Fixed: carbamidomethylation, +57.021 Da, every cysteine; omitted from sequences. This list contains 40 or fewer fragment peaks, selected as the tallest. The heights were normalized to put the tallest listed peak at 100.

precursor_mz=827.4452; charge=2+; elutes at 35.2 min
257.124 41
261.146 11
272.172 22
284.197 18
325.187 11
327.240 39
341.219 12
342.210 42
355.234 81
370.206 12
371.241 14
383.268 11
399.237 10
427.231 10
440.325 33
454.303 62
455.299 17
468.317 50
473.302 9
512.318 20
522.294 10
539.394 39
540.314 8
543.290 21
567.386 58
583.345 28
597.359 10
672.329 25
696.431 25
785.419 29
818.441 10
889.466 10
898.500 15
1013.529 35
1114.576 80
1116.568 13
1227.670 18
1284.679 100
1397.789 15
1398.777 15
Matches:
* GAGALGLTDLLEGDVPR, probability 0.99
Modified residues: none
Theoretical neutral mass: 1652.8733 Da
Precursor error: +1.5 ppm
Explained intensity: 52%
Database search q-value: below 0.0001
Measured neutral mass: 1652.876 Da
Fragment annotation: 257.12 -> b4, 272.17 -> y2, 284.20 -> internal-LGL, 355.23 -> internal-ALGL, 370.21 -> b5, 371.24 -> y3, 399.24 -> a6, 427.23 -> b6, 512.32 -> a7, 540.31 -> b7, 543.29 -> y5, 672.33 -> y6, 785.42 -> y7, 818.44 -> precursor-H2O++, 898.50 -> y8, 1013.53 -> y9, 1114.58 -> y10, 1227.67 -> y11, 1284.68 -> y12

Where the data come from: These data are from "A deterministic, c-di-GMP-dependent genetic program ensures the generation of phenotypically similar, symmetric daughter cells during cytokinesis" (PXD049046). Origin (species): Myxococcus xanthus. Experimental condition: material: cells; treatment: biotin 100 µM and cephalexin 35 µg/ml; time: 4 h; medium: 1% CTT liquid medium; extract: streptavidin enrichment of biotinylated proteins, on-bead tryptic digest. The proteins underwent trypsin digestion. The fragmentation method was HCD, and the measurements were made on Orbitrap Exploris 480.